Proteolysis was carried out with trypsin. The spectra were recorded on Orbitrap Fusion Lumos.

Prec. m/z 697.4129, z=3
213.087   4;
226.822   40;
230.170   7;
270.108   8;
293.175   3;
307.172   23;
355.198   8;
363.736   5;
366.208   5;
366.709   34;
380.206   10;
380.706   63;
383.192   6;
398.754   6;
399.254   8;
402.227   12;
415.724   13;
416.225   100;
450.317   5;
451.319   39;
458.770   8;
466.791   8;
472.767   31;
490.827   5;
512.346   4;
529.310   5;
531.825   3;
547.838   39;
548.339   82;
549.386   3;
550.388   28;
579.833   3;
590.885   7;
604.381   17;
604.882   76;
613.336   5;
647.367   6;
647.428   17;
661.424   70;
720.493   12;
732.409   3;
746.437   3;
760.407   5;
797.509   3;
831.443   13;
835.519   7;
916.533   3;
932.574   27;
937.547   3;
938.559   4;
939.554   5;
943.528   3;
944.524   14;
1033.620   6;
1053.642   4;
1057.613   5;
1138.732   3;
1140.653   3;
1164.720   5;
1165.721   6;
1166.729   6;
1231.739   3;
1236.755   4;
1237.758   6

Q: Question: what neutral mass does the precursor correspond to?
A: From (m/z − 1.00728) × 3 we get 2089.217 Da.

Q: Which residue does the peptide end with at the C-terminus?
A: Lysine, symbol K.

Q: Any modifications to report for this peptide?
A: Yes, list a TMTpro tag on the N-terminus and a TMTpro tag on K14.

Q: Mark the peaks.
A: 451.32 (y1+), 550.39 (y2+), 720.49 (y4+), 835.52 (y5+), 932.57 (y6+), 466.79 (y6++), 1033.62 (y7+), 613.34 (b3+), 307.17 (b3++), 760.41 (b4+), 380.71 (b4++), 831.44 (b5+), 416.23 (b5++), 944.52 (b6+), 472.77 (b6++), 1057.61 (b7+), 529.31 (b7++), 579.83 (b8++), 1140.65 (b8-H2O+), 732.41 (a4+), 916.53 (a6+), 213.09 (int. PD), 270.11 (int. PDG), 383.19 (int. PDGL)

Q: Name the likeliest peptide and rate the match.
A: (+304.21)-HGNFALLTPDGLVK(+304.21)
Assignment confidence: high, 99%
Other candidates: none

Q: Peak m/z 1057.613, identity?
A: m/z 1057.613 is b7+: the first 7 residues (HGNFALL), charge 1+.

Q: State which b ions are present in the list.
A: b3, b4, b5, b6, b7 and b8.